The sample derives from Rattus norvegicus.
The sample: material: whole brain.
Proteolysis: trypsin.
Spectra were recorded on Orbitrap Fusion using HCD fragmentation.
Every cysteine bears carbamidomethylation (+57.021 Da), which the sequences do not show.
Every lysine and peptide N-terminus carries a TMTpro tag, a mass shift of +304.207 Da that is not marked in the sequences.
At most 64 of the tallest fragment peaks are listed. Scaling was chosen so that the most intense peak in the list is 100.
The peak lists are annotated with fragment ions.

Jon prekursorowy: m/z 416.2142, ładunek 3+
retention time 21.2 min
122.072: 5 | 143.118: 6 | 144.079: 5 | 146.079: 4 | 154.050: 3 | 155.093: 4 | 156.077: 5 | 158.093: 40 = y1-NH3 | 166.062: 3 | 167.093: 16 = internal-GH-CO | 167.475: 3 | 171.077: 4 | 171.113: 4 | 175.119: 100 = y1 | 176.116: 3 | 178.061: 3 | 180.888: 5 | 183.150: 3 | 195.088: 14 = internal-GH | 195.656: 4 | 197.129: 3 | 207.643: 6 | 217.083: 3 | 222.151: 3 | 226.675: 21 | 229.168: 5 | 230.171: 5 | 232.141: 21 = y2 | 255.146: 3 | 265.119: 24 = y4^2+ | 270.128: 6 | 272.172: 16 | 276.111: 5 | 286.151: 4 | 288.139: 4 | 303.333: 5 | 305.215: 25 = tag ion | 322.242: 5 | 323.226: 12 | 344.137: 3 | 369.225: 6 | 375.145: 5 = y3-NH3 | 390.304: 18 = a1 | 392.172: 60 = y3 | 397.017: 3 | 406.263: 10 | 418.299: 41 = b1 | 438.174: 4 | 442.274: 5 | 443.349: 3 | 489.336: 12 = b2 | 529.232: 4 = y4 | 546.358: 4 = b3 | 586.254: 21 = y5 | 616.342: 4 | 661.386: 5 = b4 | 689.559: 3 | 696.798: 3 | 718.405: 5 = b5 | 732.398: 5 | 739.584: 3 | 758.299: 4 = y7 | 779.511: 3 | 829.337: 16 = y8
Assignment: IAGDGHCGR (high, 99%)
Chemical formula: C44[13C]7H84N16[15N]2O16S
Intensity explained: 66%
Backbone bonds with an ion: 8 of 8
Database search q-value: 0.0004
Neutral mass: 1245.621 Da